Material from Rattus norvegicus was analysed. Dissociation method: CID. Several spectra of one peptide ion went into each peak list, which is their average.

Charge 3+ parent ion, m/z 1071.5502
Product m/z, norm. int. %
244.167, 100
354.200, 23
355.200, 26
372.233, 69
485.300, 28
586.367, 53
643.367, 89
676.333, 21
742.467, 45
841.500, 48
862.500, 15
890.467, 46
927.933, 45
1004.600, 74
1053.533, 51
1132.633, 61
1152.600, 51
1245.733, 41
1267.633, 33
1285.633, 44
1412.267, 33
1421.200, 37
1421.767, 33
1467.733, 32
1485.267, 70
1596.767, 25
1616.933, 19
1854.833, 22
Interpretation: RDLYQTLYVDAEEEEIIQYVVGTLQPK
ID confidence: 0.99
Other candidates: none
Chemical formula: C145H226N34O48
Calculated monoisotopic mass: 3211.6289 Da
Backbone bonds with an ion: 18 of 26
Identified fragments:
y2 244.167
y3 372.233
y4 485.300
y5 586.367
y6 643.367
y7 742.467
y8 841.500
y9 1004.600
y10 1132.633
y11 1245.733
y14 1616.933
b5 676.333
b7 890.467
b8 1053.533
b9 1152.600
b10 1267.633
b12 1467.733
b13 1596.767
b15 1854.833
b15^2+ 927.933
b21^2+ 1285.633
b24^2+ 1421.200
b25^2+ 1485.267
y3-17 355.200